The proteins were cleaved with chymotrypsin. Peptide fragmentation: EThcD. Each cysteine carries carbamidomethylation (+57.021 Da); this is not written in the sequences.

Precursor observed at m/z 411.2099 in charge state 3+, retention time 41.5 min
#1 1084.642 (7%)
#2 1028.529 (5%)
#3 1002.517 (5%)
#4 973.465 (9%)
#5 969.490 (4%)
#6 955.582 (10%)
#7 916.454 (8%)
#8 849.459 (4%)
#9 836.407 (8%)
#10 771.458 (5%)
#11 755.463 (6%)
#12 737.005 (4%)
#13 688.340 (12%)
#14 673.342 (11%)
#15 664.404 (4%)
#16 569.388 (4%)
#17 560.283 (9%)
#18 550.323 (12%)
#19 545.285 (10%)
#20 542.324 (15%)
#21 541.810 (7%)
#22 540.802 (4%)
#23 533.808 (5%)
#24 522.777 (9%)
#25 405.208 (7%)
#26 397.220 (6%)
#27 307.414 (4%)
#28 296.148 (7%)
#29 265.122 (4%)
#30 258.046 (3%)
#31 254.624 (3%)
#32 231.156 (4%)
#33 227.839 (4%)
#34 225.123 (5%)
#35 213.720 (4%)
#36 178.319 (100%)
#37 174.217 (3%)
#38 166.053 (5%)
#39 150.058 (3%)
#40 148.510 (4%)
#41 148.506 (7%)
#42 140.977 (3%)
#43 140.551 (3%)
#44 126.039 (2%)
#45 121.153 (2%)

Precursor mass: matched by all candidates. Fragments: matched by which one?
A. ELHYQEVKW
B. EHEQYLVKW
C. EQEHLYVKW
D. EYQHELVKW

(A)
Matches among the b, y, c and z ions: 9 for A, 2 for B, 2 for C and 2 for D.

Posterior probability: 99%
Annotated peaks: 545.285 -> z4; 673.342 -> z5; 836.407 -> z6; 973.465 -> z7; 397.220 -> c3; 560.283 -> c4; 688.340 -> c5; 916.454 -> c7; 522.777 -> c8^2; 225.123 -> b2-H2O; 405.208 -> precursor-H2O^3